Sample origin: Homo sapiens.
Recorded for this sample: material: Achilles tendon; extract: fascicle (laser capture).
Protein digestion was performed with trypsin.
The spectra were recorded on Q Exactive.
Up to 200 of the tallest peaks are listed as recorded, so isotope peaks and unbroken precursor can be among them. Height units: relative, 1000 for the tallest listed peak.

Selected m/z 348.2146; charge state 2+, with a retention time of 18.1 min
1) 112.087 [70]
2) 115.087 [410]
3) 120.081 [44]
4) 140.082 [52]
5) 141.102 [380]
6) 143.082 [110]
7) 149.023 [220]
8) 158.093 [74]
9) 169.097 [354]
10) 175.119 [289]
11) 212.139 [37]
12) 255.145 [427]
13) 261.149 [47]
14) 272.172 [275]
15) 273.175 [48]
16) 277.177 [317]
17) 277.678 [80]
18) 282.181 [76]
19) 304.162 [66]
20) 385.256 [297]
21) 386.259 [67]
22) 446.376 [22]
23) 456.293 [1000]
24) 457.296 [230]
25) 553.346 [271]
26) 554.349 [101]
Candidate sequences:
* AAPALPR 0.98
PTMs: none
Formula: C31H54N10O8
Monoisotopic mass: 694.4126 Da
Matched intensity: 92%
Bonds covered: 5 of 6
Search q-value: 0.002
Protein's organism: Homo sapiens
Neutral mass: 694.415 Da
Residues the ladder does not order: none
Marked peaks: 112.087 imm R-NH3 | 115.087 a2 | 141.102 internal-AP-CO | 143.082 b2 | 158.093 y1-NH3 | 169.097 internal-AP | 175.119 y1 | 212.139 a3 | 255.145 y2-NH3 | 272.172 y2 | 273.175 y2 isotope | 277.177 y5^2 | 277.678 y5^2 isotope | 282.181 internal-PAL | 385.256 y3 | 386.259 y3 isotope | 456.293 y4 | 457.296 y4 isotope | 553.346 y5 | 554.349 y5 isotope